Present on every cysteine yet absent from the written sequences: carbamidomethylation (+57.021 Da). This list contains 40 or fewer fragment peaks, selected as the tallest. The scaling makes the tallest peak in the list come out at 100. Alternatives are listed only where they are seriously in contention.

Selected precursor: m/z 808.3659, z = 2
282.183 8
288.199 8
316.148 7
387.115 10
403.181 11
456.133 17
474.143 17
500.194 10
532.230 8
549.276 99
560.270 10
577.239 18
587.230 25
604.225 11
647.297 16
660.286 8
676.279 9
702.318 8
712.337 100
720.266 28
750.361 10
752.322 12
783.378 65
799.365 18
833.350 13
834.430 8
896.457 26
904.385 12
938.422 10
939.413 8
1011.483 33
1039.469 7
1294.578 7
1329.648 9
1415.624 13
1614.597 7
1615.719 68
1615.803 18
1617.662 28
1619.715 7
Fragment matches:
712.34	y5
549.28	y4
1615.72	precursor
783.38	y6
1011.48	y8
720.27	b7
896.46	y7
587.23	b6-H2O
799.37	precursor-H2O^2+
474.14	b5-H2O
833.35	b8
904.39	b9
403.18	internal DSSL
387.12	b4-H2O
316.15	internal SLD
Sequence: DSDSSLDIAYPNYR, 0.90
Modified residues: none
Elemental formula: C69H102N18O27
Precursor mass error: +0.7 ppm
Matched intensity: 66%
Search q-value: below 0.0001
Protein: Histone transcription regulator 3 (HIR3, P47171)
Location: 661-674
Taxon: Saccharomyces cerevisiae
Precursor neutral mass: 1614.717 Da

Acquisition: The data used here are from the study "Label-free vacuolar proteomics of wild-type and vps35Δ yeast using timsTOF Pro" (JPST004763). Organism of origin: Saccharomyces cerevisiae. Vacuoles were isolated from wild-type and vps35 deletion Saccharomyces cerevisiae grown to stationary phase and analysed by label-free proteomics. The aim was to identify retromer cargoes that accumulate in vacuoles when the retromer subunit Vps35 is missing. The sample: strain: BY4741; material: isolated vacuoles; genotype: vps35 deletion; time: stationary phase. Proteins were cut into peptides with trypsin. The peptides were measured on timsTOF Pro.